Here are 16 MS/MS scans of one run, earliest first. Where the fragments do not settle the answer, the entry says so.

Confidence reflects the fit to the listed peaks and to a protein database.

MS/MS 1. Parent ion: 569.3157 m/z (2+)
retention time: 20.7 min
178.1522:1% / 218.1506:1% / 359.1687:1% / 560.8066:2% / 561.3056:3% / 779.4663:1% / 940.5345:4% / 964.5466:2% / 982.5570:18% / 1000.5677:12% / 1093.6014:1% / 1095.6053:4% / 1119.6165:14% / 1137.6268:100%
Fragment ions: [(359.1687, "b3"), (560.8066, "p-NH3++"), (779.4663, "y6"), (964.5466, "b8-H2O"), (982.5570, "b8"), (1137.6268, "p")]
Candidate sequences:
1) RSDTRPLRH	90%
Explained intensity: 75% | Bond coverage: 2 of 8 | Species: Homo sapiens | Observed mass: 1136.617 Da

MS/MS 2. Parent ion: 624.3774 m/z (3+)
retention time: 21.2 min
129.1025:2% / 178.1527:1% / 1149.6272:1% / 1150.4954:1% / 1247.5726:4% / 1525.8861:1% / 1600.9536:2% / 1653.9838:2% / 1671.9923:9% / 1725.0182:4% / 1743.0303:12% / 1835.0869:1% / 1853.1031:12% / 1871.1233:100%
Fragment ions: [(129.1025, "y1-H2O"), (1525.8861, "b16"), (1600.9536, "y16"), (1653.9838, "b17"), (1671.9923, "y17"), (1725.0182, "b18"), (1743.0303, "y18"), (1871.1233, "p")]
Candidate sequences:
1) KAAGAGKVTKSAQKAQKAK	90%
Explained intensity: 86% | Bond coverage: 6 of 18 | Observed mass: 1870.110 Da

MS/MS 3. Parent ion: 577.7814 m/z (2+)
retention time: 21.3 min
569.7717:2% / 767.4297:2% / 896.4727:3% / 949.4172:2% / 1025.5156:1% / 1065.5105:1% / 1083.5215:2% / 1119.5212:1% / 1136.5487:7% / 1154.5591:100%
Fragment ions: [(767.4297, "y6"), (896.4727, "y7"), (949.4172, "b7-NH3"), (1025.5156, "y8"), (1065.5105, "b8"), (1154.5591, "p")]
Candidate sequences:
1) EEERREHVA	90%
Explained intensity: 90% | Bond coverage: 4 of 8 | Species: Homo sapiens | Observed mass: 1153.548 Da

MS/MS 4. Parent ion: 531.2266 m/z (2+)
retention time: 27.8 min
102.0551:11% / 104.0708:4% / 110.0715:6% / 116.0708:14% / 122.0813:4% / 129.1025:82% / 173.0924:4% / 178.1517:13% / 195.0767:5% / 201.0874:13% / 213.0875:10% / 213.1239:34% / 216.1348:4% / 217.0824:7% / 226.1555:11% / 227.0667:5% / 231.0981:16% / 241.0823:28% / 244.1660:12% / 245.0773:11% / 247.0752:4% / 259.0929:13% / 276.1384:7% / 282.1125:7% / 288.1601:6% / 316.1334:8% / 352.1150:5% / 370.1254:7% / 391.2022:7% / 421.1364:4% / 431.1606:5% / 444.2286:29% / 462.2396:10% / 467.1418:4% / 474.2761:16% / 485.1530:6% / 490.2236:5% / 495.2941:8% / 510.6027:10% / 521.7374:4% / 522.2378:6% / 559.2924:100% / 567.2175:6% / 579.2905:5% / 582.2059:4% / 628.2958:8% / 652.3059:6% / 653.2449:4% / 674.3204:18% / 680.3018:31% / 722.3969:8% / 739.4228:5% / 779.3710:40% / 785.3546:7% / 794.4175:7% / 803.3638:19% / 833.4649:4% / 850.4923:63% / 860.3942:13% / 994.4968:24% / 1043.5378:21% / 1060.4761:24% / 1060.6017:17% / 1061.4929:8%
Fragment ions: [(102.0551, "a1"), (116.0708, "y1"), (226.1555, "y2-H2O"), (231.0981, "a2"), (241.0823, "b2-H2O"), (244.1660, "y2"), (259.0929, "b2"), (316.1334, "PAM[+15.9949] internal"), (370.1254, "b3-H2O"), (391.2022, "y3"), (431.1606, "DPAM[+15.9949] internal"), (444.2286, "y4-H2O"), (462.2396, "y4"), (485.1530, "b4-H2O"), (495.2941, "y5-CH4SO"), (559.2924, "y5"), (582.2059, "b5-H2O"), (653.2449, "b6-H2O"), (674.3204, "y6"), (785.3546, "y7-H2O"), (803.3638, "y7")]
Candidate sequences:
1) EEEDPAM[+15.9949]KP	99%
Explained intensity: 37% | Bond coverage: 7 of 8 | Species: Homo sapiens | Observed mass: 1060.439 Da

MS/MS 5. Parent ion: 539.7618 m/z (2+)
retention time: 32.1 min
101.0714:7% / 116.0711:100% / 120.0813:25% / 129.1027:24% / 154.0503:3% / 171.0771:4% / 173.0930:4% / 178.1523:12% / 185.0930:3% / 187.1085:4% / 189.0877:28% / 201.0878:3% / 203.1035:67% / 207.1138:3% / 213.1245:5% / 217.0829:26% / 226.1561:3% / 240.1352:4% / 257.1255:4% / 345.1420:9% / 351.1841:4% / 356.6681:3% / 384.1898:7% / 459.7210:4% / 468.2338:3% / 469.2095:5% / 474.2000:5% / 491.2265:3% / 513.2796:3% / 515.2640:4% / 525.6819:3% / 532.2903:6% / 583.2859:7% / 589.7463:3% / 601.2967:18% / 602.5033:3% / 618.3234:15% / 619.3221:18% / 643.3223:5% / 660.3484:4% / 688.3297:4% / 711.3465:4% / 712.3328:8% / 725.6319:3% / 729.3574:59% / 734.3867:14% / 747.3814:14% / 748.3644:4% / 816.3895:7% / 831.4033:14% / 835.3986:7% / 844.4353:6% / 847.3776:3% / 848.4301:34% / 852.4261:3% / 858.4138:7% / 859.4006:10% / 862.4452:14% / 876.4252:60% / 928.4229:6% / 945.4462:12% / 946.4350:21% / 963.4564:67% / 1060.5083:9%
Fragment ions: [(101.0714, "immonium Q"), (116.0711, "y1"), (120.0813, "immonium F"), (185.0930, "y2-H2O"), (189.0877, "a2"), (203.1035, "y2"), (217.0829, "b2"), (257.1255, "QQ internal"), (345.1420, "b3"), (356.6681, "b6-NH3++"), (491.2265, "QQFS internal"), (513.2796, "QKQQ internal"), (532.2903, "KQQF internal"), (583.2859, "b5-H2O"), (601.2967, "b5"), (711.3465, "b6-H2O"), (712.3328, "b6-NH3"), (729.3574, "b6"), (734.3867, "y6"), (844.4353, "y7-H2O"), (848.4301, "a7"), (858.4138, "b7-H2O"), (859.4006, "b7-NH3"), (862.4452, "y7"), (876.4252, "b7"), (945.4462, "b8-H2O"), (946.4350, "b8-NH3"), (963.4564, "b8")]
Candidate sequences:
1) SEQKQQFSP	99%
Explained intensity: 73% | Bond coverage: 6 of 8 | Species: Homo sapiens | Observed mass: 1077.509 Da

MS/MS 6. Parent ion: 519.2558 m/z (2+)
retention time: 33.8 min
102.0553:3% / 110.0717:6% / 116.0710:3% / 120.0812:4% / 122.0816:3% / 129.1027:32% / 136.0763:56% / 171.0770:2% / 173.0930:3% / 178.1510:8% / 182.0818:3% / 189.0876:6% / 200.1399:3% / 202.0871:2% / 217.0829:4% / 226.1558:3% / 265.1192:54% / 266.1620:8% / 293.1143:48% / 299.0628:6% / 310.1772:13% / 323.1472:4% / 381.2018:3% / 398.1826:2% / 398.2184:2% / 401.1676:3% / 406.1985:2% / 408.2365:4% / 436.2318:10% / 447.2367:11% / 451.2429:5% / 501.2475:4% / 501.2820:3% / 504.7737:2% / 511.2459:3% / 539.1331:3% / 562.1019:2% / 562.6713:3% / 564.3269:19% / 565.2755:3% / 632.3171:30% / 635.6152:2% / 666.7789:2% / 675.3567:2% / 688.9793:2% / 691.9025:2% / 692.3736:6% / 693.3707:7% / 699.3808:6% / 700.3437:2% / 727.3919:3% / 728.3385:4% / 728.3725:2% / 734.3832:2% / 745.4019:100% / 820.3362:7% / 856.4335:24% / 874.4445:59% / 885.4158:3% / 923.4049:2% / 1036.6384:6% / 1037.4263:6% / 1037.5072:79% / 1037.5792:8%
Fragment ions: [(102.0553, "immonium E"), (110.0717, "immonium H"), (136.0763, "immonium Y"), (182.0818, "y1"), (265.1192, "a2"), (266.1620, "HK internal"), (293.1143, "b2"), (310.1772, "y2"), (323.1472, "NAH internal"), (406.1985, "b3"), (436.2318, "INAH internal"), (447.2367, "y3"), (451.2429, "NAHK internal"), (501.2475, "y4-NH3"), (632.3171, "y5"), (700.3437, "a6"), (728.3385, "b6"), (728.3725, "y6-NH3"), (745.4019, "y6"), (856.4335, "b7"), (874.4445, "y7"), (1037.5072, "p")]
Candidate sequences:
1) YEINAHKY	99%
Explained intensity: 73% | Bond coverage: 6 of 7 | Observed mass: 1036.497 Da

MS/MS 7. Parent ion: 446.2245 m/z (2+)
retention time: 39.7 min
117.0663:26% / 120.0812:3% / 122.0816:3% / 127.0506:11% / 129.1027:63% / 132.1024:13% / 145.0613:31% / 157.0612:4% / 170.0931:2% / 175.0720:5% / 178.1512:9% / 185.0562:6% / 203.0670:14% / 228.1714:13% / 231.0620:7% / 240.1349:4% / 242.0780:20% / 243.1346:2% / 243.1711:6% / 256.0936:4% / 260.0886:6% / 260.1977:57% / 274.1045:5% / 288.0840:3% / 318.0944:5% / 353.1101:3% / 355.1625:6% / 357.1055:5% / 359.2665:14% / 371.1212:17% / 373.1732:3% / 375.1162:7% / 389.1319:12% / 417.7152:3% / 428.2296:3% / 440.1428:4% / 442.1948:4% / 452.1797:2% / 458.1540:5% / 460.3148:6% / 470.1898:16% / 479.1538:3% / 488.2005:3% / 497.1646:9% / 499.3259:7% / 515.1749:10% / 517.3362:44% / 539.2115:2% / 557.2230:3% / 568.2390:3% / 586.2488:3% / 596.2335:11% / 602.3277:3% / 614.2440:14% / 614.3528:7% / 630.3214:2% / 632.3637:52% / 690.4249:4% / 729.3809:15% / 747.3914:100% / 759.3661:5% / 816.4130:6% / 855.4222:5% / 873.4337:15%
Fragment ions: [(117.0663, "a2"), (127.0506, "b2-H2O"), (132.1024, "y1"), (145.0613, "b2"), (175.0720, "SD-CO internal"), (185.0562, "SD-H2O internal"), (203.0670, "SD internal"), (228.1714, "VK internal"), (231.0620, "DD internal"), (242.0780, "b3-H2O"), (243.1711, "y2-NH3"), (256.0936, "DGT-H2O internal"), (260.0886, "b3"), (260.1977, "y2"), (274.1045, "DGT internal"), (288.0840, "DDG internal"), (318.0944, "SDD internal"), (357.1055, "b4-H2O"), (359.2665, "y3"), (373.1732, "DGTV internal"), (375.1162, "b4"), (389.1319, "DDGT internal"), (417.7152, "y8++"), (460.3148, "y4"), (499.3259, "y5-H2O"), (515.1749, "b6-H2O"), (517.3362, "y5"), (614.2440, "b7-H2O"), (614.3528, "y6-H2O"), (632.3637, "y6"), (729.3809, "y7-H2O"), (747.3914, "y7"), (816.4130, "y8-H2O")]
Candidate sequences:
1) GSDDGTVKL	99%
Explained intensity: 70% | Bond coverage: 8 of 8 | Species: Homo sapiens | Observed mass: 890.434 Da

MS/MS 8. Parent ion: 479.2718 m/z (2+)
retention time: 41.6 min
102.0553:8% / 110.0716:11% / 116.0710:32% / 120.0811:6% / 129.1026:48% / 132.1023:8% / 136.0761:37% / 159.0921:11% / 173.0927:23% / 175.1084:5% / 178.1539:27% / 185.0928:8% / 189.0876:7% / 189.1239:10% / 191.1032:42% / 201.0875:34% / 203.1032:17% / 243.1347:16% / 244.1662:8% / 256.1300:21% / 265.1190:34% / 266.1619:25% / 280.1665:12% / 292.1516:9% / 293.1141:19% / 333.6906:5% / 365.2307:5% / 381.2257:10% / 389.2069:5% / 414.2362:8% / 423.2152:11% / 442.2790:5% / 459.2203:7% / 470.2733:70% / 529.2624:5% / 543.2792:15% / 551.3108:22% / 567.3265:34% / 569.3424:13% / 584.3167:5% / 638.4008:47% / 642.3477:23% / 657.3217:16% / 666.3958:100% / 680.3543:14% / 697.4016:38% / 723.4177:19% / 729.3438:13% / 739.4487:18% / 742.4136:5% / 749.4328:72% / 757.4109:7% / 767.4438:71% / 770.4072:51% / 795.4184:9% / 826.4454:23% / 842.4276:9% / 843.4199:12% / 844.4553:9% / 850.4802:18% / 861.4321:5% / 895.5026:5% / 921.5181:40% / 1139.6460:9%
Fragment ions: [(102.0553, "immonium E"), (132.1023, "y1"), (243.1347, "b2"), (381.2257, "b3-H2O"), (389.2069, "y3"), (442.2790, "a4"), (470.2733, "b4"), (569.3424, "b5"), (697.4016, "b6"), (826.4454, "b7"), (844.4553, "y7")]
Candidate sequences:
1) IERAVQEL	80%
2) VDRVVQEI	5%
More than one sequence is compatible with the scan.
Observed mass: 956.529 Da

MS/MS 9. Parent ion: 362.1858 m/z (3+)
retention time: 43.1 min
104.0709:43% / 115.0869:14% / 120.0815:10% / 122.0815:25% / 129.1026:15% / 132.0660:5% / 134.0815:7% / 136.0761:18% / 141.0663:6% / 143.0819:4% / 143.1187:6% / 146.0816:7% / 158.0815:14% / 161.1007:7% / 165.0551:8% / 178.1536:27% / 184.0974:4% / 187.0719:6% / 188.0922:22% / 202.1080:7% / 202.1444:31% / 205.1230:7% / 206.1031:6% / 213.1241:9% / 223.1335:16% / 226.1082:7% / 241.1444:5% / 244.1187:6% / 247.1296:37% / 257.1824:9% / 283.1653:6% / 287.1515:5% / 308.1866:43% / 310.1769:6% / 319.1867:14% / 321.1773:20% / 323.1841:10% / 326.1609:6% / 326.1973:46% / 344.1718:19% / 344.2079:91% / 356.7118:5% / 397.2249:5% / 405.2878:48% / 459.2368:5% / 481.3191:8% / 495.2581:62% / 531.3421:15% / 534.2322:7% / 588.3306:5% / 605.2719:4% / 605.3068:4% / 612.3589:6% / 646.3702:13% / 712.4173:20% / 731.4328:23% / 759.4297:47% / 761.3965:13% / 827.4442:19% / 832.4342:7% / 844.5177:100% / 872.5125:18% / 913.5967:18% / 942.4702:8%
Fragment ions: [(115.0869, "a2"), (120.0815, "immonium F"), (136.0761, "immonium Y"), (143.0819, "b2"), (310.1769, "y2"), (356.7118, "y5++"), (712.4173, "y5"), (827.4442, "y6"), (942.4702, "y7")]
Candidate sequences:
1) AADDFRVKY	90%
Explained intensity: 9% | Bond coverage: 4 of 8 | Species: Homo sapiens | Observed mass: 1083.536 Da

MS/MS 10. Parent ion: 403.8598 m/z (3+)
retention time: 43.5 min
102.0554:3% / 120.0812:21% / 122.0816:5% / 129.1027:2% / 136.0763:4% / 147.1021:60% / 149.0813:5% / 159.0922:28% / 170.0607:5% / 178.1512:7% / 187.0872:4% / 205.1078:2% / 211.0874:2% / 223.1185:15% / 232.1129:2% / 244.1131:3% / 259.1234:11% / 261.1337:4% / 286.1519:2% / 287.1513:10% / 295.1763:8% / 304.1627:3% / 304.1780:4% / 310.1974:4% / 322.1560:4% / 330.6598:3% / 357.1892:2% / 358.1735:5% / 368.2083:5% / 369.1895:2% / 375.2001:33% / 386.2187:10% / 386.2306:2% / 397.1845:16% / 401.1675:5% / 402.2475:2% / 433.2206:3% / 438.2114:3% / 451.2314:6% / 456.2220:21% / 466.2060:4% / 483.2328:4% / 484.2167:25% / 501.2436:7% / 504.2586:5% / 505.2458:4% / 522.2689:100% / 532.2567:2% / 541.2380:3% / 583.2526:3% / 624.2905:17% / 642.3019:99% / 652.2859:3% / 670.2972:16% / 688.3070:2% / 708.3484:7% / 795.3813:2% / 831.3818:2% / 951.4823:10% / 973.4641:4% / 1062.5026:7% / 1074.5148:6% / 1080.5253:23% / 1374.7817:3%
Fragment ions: [(102.0554, "a1"), (120.0812, "immonium F"), (159.0922, "immonium W"), (286.1519, "ER internal"), (304.1780, "FR internal"), (357.1892, "y3-H2O"), (358.1735, "y3-NH3"), (375.2001, "y3"), (397.1845, "b3-H2O"), (433.2206, "FRE internal"), (484.2167, "b4-H2O"), (504.2586, "y4-H2O"), (505.2458, "y4-NH3"), (522.2689, "y4"), (532.2567, "y8-NH3++"), (670.2972, "b5-H2O"), (688.3070, "b5"), (708.3484, "y5"), (795.3813, "y6"), (951.4823, "y7"), (973.4641, "b7-H2O"), (1080.5253, "y8")]
Candidate sequences:
1) EERSWFREA	99%
Explained intensity: 46% | Bond coverage: 6 of 8 | Observed mass: 1208.558 Da

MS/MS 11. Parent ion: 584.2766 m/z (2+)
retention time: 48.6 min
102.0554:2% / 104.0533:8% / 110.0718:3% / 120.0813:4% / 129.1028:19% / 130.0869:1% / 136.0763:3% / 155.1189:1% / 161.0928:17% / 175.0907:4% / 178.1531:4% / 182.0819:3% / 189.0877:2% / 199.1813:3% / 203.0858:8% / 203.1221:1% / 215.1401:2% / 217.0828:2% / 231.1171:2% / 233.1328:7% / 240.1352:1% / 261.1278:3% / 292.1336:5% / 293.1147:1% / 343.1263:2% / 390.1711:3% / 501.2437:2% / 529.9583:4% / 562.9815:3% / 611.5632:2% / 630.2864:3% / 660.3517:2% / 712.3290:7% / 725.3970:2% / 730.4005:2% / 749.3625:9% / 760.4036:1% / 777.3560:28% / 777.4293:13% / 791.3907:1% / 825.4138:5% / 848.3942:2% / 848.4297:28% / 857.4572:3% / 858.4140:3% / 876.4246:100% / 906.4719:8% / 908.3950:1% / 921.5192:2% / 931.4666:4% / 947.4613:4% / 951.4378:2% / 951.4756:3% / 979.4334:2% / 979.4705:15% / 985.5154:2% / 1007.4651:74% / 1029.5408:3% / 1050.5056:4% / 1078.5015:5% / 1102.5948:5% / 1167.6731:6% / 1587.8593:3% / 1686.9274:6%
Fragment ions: [(102.0554, "immonium E"), (104.0533, "immonium M"), (120.0813, "immonium F"), (161.0928, "y2"), (175.0907, "MA-CO internal"), (189.0877, "a2"), (203.0858, "MA internal"), (203.1221, "VM-CO internal"), (217.0828, "b2"), (231.1171, "VM internal"), (292.1336, "y3"), (501.2437, "b4"), (630.2864, "b5"), (749.3625, "a6"), (777.3560, "b6"), (848.4297, "a7"), (858.4140, "b7-H2O"), (876.4246, "b7"), (951.4756, "y8"), (979.4705, "a8"), (1007.4651, "b8"), (1050.5056, "a9"), (1078.5015, "b9")]
Candidate sequences:
1) SEQREFVMAA	99%
Explained intensity: 68% | Bond coverage: 7 of 9 | Species: Homo sapiens | Observed mass: 1166.539 Da
Looks chimeric with: M[+15.9949]IEPRTLQY, charge 2, m/z 583.80; its peaks: y1 182.0819, b2 261.1278, b3 390.1711, y6 777.4293, b7 857.4572, y7 906.4719, b8 985.5154

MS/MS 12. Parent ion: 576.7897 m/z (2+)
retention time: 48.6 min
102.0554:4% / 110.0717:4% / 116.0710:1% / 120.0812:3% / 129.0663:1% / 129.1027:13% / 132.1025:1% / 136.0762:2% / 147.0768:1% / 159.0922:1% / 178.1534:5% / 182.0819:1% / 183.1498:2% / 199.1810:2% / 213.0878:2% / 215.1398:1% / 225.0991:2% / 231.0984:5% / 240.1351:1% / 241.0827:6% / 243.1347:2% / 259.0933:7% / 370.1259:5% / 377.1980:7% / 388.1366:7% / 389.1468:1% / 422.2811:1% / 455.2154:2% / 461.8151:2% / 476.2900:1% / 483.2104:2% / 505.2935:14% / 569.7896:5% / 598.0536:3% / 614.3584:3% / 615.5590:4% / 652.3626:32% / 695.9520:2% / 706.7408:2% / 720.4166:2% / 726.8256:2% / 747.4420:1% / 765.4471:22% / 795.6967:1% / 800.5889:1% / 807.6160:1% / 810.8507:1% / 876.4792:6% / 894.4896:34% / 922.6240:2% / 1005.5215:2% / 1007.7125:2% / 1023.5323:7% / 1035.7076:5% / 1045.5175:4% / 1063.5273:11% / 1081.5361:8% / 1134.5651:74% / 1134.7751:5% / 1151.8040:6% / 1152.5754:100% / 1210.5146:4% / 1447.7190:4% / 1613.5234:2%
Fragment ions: [(102.0554, "a1"), (120.0812, "immonium F"), (231.0984, "a2"), (241.0827, "b2-H2O"), (259.0933, "b2"), (370.1259, "b3-H2O"), (377.1980, "y3"), (388.1366, "b3"), (483.2104, "b4-H2O"), (505.2935, "y4"), (652.3626, "y5"), (765.4471, "y6"), (876.4792, "y7-H2O"), (894.4896, "y7"), (1005.5215, "y8-H2O"), (1023.5323, "y8"), (1045.5175, "b8-H2O"), (1063.5273, "b8"), (1152.5754, "p")]
Candidate sequences:
1) EEELFKMRA	99%
Explained intensity: 59% | Bond coverage: 7 of 8 | Species: Homo sapiens | Observed mass: 1151.565 Da

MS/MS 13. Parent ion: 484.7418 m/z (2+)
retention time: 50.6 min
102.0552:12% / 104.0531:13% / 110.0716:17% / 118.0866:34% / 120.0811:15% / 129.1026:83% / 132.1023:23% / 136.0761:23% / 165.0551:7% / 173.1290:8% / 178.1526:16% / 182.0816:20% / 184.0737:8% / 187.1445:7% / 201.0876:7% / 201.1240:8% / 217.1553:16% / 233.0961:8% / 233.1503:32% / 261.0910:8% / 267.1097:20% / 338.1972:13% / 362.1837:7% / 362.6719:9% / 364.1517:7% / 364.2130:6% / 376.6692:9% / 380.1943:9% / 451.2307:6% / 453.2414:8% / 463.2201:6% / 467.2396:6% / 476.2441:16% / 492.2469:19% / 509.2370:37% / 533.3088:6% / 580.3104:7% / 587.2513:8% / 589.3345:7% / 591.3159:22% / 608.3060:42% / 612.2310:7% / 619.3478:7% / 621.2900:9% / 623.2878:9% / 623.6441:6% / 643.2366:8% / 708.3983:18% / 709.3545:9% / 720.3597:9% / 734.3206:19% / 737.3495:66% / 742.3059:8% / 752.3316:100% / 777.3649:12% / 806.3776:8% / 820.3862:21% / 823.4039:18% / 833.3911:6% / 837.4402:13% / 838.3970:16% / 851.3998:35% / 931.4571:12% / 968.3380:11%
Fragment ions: [(102.0552, "immonium E"), (104.0531, "immonium M"), (118.0866, "y1"), (120.0811, "immonium F"), (217.1553, "y2"), (233.0961, "a2"), (261.0910, "b2"), (364.1517, "SFE internal"), (376.6692, "b6++"), (463.2201, "SFEV internal"), (492.2469, "EKSF internal"), (623.2878, "b5"), (708.3983, "y6"), (734.3206, "b6-H2O"), (752.3316, "b6"), (823.4039, "a7"), (833.3911, "b7-H2O"), (837.4402, "y7"), (851.3998, "b7")]
Candidate sequences:
1) MEKSFEVV	99%
Explained intensity: 34% | Bond coverage: 5 of 7 | Species: Homo sapiens | Observed mass: 967.469 Da

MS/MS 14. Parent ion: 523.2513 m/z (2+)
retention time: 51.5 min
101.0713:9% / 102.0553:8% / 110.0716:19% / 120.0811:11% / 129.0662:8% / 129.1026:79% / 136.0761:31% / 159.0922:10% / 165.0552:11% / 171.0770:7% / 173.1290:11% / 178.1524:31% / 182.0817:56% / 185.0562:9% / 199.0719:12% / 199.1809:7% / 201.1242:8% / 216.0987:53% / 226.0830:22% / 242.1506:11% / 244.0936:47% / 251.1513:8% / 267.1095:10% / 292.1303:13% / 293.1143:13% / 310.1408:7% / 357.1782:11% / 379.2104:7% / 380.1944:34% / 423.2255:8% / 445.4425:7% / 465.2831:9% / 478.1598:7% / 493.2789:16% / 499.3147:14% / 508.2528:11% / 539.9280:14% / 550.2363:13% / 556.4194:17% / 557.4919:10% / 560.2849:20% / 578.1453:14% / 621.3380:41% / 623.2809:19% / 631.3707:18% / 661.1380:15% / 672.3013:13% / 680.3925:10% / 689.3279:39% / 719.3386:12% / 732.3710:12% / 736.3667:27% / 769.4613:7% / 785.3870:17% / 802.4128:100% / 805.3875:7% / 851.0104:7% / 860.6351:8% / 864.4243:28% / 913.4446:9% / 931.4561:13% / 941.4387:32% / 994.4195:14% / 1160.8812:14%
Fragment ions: [(101.0713, "immonium Q"), (102.0553, "immonium E"), (110.0716, "immonium H"), (136.0761, "immonium Y"), (182.0817, "y1"), (216.0987, "a2"), (226.0830, "b2-H2O"), (242.1506, "LQ internal"), (244.0936, "b2"), (251.1513, "HL internal"), (267.1095, "EH internal"), (292.1303, "y2-H2O"), (293.1143, "y2-NH3"), (310.1408, "y2"), (357.1782, "b3"), (379.2104, "HLQ internal"), (380.1944, "LEH internal"), (423.2255, "y3"), (493.2789, "LEHL internal"), (508.2528, "EHLQ internal"), (560.2849, "y4"), (623.2809, "b5"), (672.3013, "y5-NH3"), (689.3279, "y5"), (719.3386, "b6-NH3"), (736.3667, "b6"), (785.3870, "y6-NH3"), (802.4128, "y6"), (864.4243, "b7"), (913.4446, "y7-H2O"), (931.4561, "y7")]
Candidate sequences:
1) NELEHLQY	99%
Explained intensity: 58% | Bond coverage: 7 of 7 | Species: Homo sapiens | Observed mass: 1044.488 Da

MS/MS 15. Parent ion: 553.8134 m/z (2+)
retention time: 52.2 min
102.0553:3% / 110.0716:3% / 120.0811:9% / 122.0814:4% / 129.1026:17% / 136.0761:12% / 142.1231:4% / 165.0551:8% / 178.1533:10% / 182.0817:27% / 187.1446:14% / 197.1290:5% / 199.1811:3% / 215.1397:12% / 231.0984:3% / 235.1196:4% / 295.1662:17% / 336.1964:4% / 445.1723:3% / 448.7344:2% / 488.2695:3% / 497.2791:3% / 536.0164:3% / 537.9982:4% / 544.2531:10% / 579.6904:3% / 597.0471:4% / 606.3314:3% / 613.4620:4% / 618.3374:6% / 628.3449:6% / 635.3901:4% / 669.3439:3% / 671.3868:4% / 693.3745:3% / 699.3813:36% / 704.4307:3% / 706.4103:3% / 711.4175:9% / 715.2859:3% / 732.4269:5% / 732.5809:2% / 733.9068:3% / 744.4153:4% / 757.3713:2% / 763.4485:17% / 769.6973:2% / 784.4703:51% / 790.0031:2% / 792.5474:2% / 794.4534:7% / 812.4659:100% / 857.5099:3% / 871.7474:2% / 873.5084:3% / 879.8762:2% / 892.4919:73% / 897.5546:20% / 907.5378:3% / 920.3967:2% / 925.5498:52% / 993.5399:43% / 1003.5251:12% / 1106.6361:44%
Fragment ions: [(102.0553, "immonium E"), (136.0761, "immonium Y"), (182.0817, "y1"), (187.1446, "a2"), (197.1290, "b2-H2O"), (215.1397, "b2"), (231.0984, "TE internal"), (295.1662, "y2"), (488.2695, "y8-H2O++"), (628.3449, "b5"), (635.3901, "y5"), (671.3868, "a6"), (699.3813, "b6"), (763.4485, "y6"), (784.4703, "a7"), (794.4534, "b7-H2O"), (812.4659, "b7"), (892.4919, "y7"), (897.5546, "a8"), (907.5378, "b8-H2O"), (925.5498, "b8"), (993.5399, "y8")]
Candidate sequences:
1) LTEQRALLY	99%
Explained intensity: 69% | Bond coverage: 8 of 8 | Species: Homo sapiens | Observed mass: 1105.612 Da

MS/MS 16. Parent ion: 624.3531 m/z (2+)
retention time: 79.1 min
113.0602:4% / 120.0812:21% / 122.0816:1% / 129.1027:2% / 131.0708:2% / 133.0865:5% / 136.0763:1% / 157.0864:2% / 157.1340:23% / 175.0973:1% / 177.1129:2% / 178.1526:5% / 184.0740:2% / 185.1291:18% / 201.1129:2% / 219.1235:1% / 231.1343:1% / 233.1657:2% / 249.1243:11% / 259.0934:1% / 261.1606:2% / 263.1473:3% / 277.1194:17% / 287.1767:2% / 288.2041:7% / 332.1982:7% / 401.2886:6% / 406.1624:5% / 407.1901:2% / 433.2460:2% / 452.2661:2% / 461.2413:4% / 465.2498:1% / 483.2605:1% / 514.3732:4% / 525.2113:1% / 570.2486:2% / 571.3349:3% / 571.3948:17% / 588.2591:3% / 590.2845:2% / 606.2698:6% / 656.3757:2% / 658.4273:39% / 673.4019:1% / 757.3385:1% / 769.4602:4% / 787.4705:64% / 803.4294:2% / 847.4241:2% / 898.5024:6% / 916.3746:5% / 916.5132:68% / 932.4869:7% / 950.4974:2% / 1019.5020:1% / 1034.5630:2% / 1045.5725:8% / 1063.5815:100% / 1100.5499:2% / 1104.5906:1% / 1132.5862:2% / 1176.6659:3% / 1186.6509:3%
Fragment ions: [(120.0812, "immonium F"), (157.1340, "a2"), (185.1291, "b2"), (233.1657, "LF-CO internal"), (249.1243, "FE-CO internal"), (259.0934, "EE internal"), (261.1606, "LF internal"), (277.1194, "FE internal"), (288.2041, "y2"), (332.1982, "b3"), (401.2886, "y3"), (406.1624, "FEE internal"), (433.2460, "a4"), (461.2413, "b4"), (514.3732, "y4"), (571.3948, "y5"), (590.2845, "b5"), (658.4273, "y6"), (769.4602, "y7-H2O"), (787.4705, "y7"), (847.4241, "b8"), (898.5024, "y8-H2O"), (916.5132, "y8"), (1045.5725, "y9-H2O"), (1063.5815, "y9"), (1176.6659, "y10")]
Candidate sequences:
1) ALFEESGLIRI	99%
Explained intensity: 83% | Bond coverage: 9 of 10 | Species: Homo sapiens | Observed mass: 1246.692 Da

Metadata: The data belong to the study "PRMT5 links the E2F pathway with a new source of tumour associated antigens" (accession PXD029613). Derived from Homo sapiens. Sample details: strain: HCT116; material: colon cancer cells. Keep in mind that nobody digested this sample with a protease before measuring it. Acquisition instrument: Orbitrap Fusion Lumos.